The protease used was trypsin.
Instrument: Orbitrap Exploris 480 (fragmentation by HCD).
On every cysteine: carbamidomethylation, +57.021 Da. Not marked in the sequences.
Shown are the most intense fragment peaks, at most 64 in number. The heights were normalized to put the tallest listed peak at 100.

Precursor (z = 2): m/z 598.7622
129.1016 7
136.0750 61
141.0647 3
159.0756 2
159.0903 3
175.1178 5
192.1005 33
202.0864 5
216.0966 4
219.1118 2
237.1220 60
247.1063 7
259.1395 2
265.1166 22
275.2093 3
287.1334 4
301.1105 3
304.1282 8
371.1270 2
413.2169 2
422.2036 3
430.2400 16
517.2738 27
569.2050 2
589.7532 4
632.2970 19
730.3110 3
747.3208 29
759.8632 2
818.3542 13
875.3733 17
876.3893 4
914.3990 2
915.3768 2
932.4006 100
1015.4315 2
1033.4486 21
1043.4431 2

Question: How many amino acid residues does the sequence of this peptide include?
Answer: It contains 12 residues.

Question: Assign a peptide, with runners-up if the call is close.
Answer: YTGGADDSPSAR
Posterior probability: 0.99
Other contenders: none close

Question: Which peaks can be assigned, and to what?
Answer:
mz,ion
136.0750,Y immonium
141.0647,internal-TG-H2O
159.0756,internal-TG
175.1178,y1
216.0966,internal-TGG
237.1220,a2
247.1063,b2-H2O
265.1166,b2
287.1334,internal-TGGA
301.1105,internal-GGAD
304.1282,b3-H2O
413.2169,y4-NH3
430.2400,y4
517.2738,y5
589.7532,precursor-H2O 2+
632.2970,y6
747.3208,y7
818.3542,y8
875.3733,y9
914.3990,y10-H2O
915.3768,y10-NH3
932.4006,y10
1015.4315,y11-H2O
1033.4486,y11